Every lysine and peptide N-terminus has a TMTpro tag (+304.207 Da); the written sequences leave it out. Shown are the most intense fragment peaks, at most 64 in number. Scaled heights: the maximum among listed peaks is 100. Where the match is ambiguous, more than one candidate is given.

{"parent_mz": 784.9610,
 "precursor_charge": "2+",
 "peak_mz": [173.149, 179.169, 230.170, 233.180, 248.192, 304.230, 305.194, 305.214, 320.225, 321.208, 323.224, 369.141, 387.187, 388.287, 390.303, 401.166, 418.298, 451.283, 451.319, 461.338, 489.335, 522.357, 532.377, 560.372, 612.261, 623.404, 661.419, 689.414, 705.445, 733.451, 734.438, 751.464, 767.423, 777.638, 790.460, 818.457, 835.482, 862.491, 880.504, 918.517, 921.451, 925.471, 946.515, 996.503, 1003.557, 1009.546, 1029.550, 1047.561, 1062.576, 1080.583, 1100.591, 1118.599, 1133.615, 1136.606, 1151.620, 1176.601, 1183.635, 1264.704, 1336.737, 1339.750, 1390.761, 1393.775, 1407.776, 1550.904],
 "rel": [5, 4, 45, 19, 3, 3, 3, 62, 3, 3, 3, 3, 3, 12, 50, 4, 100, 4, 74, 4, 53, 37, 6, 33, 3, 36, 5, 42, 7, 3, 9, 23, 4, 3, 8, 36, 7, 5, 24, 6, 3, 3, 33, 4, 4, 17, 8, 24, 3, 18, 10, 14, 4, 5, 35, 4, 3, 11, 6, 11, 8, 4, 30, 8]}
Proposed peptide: IAAEEQTAK
Conf.: near certain
Theoretical neutral mass: 1567.9067 Da; Precursor error: +0.5 ppm; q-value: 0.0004; Organism: Mus musculus; Observed mass: 1567.907 Da; Order taken from the database: none
Interpreted peaks: {"cleaved tag": 305.214, "a1": 390.303, "int(AAEE)": 401.166, "b1": 418.298, "y1": 451.319, "a2": 461.338, "b2": 489.335, "y2": 522.357, "a3": 532.377, "b3": 560.372, "y3": 623.404, "a4": 661.419, "b4": 689.414, "y4-H2O": 733.451, "y4-NH3": 734.438, "y4": 751.464, "a5": 790.460, "b5": 818.457, "y5-H2O": 862.491, "y5": 880.504, "a6": 918.517, "b6": 946.515, "y6": 1009.546, "b7-H2O": 1029.550, "b7": 1047.561, "y7-H2O": 1062.576, "y7": 1080.583, "b8-H2O": 1100.591, "b8": 1118.599, "y8-H2O": 1133.615, "y8": 1151.620}

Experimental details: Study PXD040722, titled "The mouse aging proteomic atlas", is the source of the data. The sample analysed here came from Mus musculus. Sample conditions: strain: C57BL/6J; genotype: wild type; mixed in run: ages 6, 15, 24 and 30 months. Protein cleavage by trypsin. Instrument = Orbitrap Fusion Lumos.